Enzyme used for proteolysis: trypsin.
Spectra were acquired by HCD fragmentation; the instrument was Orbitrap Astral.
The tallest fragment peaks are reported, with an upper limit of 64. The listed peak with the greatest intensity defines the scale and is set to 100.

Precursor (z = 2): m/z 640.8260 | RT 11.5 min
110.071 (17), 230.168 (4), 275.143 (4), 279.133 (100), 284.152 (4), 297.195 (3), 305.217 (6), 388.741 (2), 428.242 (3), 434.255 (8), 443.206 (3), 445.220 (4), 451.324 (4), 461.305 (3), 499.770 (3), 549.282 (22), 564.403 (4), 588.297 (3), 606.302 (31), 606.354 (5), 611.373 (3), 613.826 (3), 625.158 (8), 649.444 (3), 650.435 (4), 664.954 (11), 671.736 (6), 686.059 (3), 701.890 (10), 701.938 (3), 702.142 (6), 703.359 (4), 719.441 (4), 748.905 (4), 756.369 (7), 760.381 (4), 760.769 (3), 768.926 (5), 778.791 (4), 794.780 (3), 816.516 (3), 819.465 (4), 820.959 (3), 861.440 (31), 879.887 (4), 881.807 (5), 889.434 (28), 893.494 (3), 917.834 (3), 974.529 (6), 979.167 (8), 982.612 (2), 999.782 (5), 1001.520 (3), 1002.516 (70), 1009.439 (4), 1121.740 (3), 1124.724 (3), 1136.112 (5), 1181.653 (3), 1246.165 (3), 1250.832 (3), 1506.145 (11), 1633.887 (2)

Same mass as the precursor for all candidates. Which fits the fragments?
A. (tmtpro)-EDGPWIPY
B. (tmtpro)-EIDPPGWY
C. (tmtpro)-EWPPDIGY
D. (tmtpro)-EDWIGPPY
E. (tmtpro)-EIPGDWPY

Which one? A, (tmtpro)-EDGPWIPY. Matching b and y ions: 7 for A, 1 for B, 1 for C, 4 for D and 3 for E.

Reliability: near certain
Ion assignments: y2+ at 279.133, b1+ at 434.255, b2+ at 549.282, b3+ at 606.302, b4+ at 703.359, b5+ at 889.434, b6+ at 1002.516, b3-H2O+ at 588.297, a5+ at 861.440, a6+ at 974.529